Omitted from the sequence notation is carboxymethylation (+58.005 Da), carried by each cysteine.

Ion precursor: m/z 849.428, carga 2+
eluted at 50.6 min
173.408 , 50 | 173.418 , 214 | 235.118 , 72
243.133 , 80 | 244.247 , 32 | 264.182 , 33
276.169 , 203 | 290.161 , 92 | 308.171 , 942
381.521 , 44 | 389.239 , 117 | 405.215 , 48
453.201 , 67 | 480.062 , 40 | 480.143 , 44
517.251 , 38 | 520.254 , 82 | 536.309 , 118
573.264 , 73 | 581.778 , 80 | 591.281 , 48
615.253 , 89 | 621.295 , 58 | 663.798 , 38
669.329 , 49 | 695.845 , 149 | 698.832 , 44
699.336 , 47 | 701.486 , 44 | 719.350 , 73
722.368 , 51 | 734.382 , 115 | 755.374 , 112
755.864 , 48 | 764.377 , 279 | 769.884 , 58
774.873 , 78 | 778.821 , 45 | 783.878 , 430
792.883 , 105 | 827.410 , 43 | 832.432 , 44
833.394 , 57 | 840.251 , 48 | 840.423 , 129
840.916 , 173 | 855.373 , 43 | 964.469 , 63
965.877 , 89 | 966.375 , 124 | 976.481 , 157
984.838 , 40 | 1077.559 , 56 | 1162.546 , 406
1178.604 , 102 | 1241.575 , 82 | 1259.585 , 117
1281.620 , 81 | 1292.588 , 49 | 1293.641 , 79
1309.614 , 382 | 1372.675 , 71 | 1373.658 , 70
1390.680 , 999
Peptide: LGHPDTLNQGEFKEL
Confidence: very high
Modified residues: none; Elemental formula: C75H116N20O25; Intensity explained: 80%; Bond coverage: 13 of 14; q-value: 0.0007; Protein match: Protein S100-A9 (S100A9, P06702); Residues: 26-40; Protein's organism: Homo sapiens; Measured neutral mass: 1696.841 Da; Stretches of unproven order: N8-Q9
Explained peaks:
y3: 389.239
y4: 536.309
y6: 722.368
y8: 964.469
y9: 1077.559
y10: 1178.604
y11: 1293.641
y12: 1390.680
y12^2+: 695.845
y13^2+: 764.377
y14^2+: 792.883
b3: 308.171
b5: 520.254
b6: 621.295
b7: 734.382
b9: 976.481
b10^2+: 517.251
b11: 1162.546
b11^2+: 581.778
b12: 1309.614
b13^2+: 719.350
b14^2+: 783.878
y2-H2O: 243.133
y7-NH3: 833.394
y12-H2O: 1372.675
y12-NH3: 1373.658
y13-H2O^2+: 755.374
y13-NH3^2+: 755.864
b3-H2O: 290.161
b11-NH3^2+: 573.264
b12-NH3: 1292.588
b14-H2O^2+: 774.873
a12: 1281.620
prec-H2O^2+: 840.423
prec-NH3^2+: 840.916
internal HP: 235.118
internal FK: 276.169
internal EFK: 405.215

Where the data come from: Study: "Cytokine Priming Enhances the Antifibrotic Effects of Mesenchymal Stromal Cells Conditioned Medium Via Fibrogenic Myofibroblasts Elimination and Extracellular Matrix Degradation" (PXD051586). Sampled organism(s): Homo sapiens. Conditioned medium concentrated on 3 kDa filters, protein quantified by Bradford, trypsin digestion; label-free LC-MS/MS on Ultimate 3000 HPLC with Orbitrap Fusion; Mascot search against human SwissProt. Sample details: strain: adipose-derived mesenchymal stromal cells; material: conditioned medium; treatment: none (resting); extract: proteins retained on 3 kDa filter. Cleaved with trypsin. Measurements were performed with Orbitrap Fusion as the instrument.